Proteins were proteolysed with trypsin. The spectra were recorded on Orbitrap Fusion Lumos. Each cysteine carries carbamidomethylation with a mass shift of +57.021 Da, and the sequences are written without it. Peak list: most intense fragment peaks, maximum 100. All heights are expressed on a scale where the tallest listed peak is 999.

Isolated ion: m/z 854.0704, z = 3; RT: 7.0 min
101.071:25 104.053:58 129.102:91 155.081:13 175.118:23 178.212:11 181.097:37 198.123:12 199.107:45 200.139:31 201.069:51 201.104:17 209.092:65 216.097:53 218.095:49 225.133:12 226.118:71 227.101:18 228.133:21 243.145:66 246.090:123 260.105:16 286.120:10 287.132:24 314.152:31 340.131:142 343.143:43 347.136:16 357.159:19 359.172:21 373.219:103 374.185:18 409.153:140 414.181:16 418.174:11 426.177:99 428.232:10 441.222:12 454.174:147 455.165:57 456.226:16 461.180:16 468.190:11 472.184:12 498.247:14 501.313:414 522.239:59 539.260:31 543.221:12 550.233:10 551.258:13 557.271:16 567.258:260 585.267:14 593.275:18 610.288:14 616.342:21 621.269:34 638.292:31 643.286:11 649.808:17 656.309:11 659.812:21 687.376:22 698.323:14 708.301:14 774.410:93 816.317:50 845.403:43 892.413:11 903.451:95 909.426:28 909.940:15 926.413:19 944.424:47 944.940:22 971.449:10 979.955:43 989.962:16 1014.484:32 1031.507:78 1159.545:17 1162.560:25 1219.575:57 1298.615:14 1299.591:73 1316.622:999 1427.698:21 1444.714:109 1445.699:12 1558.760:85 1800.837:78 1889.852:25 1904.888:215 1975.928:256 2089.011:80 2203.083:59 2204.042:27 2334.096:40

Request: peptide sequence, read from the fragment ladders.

Precursor: m/z 854.0704; charge: 3+; neutral mass: 2559.189 Da.

y series, read from the C-terminus, beginning at water plus a proton (19.018):
y1 175.118: +156.100 = R
y3 373.219: +198.101 = a gap (could be P + T, in either order)
y4 501.313: +128.094 = K
y5 616.342: +115.029 = D
y6 687.376: +71.034 = A
y7 774.410: +87.034 = S
y8 903.451: +129.041 = E
y9 1031.507: +128.056 = Q
y10 1162.560: +131.053 = M
y11 1219.575: +57.015 = G
y12 1316.622: +97.047 = P
y13 1444.714: +128.092 = K
y14 1558.760: +114.046 = N
y? 1904.888: +346.128 = a gap (could be C(+57.02) + W, in either order)
y? 1975.928: +71.040 = A
y? 2089.011: +113.083 = L/I
y? 2334.096: +245.085 = a gap (could be M + N, in either order)
Remaining mass between the last y ion and MH+: 226.10 = a gap (could be E + P, in either order)

In the b series, reading runs from the N-terminus and begins at a proton (1.007):
b2 227.101: +226.094 = a gap (could be E + P, in either order)
b4 472.184: +245.083 = a gap (could be M + N, in either order)
b5 585.267: +113.083 = L/I
b6 656.309: +71.042 = A

So far the sequence reads <226.094><245.083>LA<346.128>NKPGMQESADK<198.101>R, with masses in place of the unread parts. I and L are not distinguished.

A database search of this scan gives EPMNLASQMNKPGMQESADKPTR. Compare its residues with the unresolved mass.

EP accounts for the 226.094 gap (calc. 226.095).
MN accounts for the 245.083 gap (calc. 245.083).
SQM accounts for the 346.128 gap (calc. 346.131).
PT accounts for the 198.101 gap (calc. 198.100).
Peptide mass: 2559.188 Da (calculated).

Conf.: secure
Peaks accounted for: 1316.62: y(12), 501.31: y(4), 567.26: b(5)-H2O, 1975.93: y(18), 1904.89: y(17), 454.17: b(4)-H2O, 340.13: b(3)-H2O, 246.09: internal MN, 1444.71: y(13), 373.22: y(3), 903.45: y(8), 774.41: y(7), 1558.76: y(14), 2089.01: y(19), 1800.84: y(16)-NH3, 1031.51: y(9), 1299.59: y(12)-NH3, 243.15: internal NK, 209.09: b(2)-H2O, 104.05: Imm-M, 1219.58: y(11), 216.10: internal SQ, 218.10: internal MN-CO, 199.11: a(2), 979.96: y(18)-NH3++, 845.40: y(15)++, 343.14: internal PMN, 2334.10: y(21), 1014.48: y(9)-NH3, 638.29: b(6)-H2O, 200.14: internal NL-CO, 909.43: y(16)++, 101.07: Imm-Q, 1162.56: y(10), 287.13: internal ASQ, 175.12: y(1), 687.38: y(6), 616.34: y(5), 228.13: internal NL, 1427.70: y(13)-NH3, 359.17: internal MNL, 374.19: internal MNK, 227.10: b(2), 649.81: y(12)-H2O++, 347.14: internal SQM, 461.18: internal SQMN, 557.27: a(5), 260.11: internal QM, 414.18: internal PGMQ, 456.23: internal PMNL, 1298.62: y(12)-H2O, 585.27: b(5), 610.29: y(11)++, 155.08: internal PG, 472.18: b(4), 543.22: internal PGMQE, 656.31: b(6), 418.17: internal ASQM, 286.12: internal PGM